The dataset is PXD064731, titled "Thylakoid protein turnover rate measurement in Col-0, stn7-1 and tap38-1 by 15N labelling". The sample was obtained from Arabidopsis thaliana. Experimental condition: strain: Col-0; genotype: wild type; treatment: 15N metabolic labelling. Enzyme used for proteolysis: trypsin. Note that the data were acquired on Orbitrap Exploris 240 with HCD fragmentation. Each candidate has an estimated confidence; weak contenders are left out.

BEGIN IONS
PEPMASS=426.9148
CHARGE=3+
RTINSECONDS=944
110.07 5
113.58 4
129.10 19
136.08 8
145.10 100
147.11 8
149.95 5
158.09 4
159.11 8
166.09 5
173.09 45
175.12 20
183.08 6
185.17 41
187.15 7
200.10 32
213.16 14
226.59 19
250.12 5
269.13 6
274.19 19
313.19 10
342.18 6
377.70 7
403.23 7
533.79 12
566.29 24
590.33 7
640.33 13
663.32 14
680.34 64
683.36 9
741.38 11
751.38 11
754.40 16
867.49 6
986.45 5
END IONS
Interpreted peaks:
- y1 +K, 147.11
- y6, 683.36
- y6^2, 342.18
- y7 +A, 754.40
- y7^2, 377.70
- y8 +I, 867.49
- y10^2 +AQ, 533.79
- y11^2 +I, 590.33
- b2 +VI, 213.16
- y1-H2O, 129.10
- a2, 185.17
- IAQ internal, 313.19
- imm. H, 110.07
Candidate: VIAQIAGEGHRK (confidence 0.99)
Calculated mass: 1277.7204 Da; Error: +1.7 ppm; Share of listed intensity explained: 27%; Backbone bonds with an ion: 6 of 11; Precursor neutral mass: 1277.723 Da; Order not fixed by the main ion series: A3-Q4, G7-R11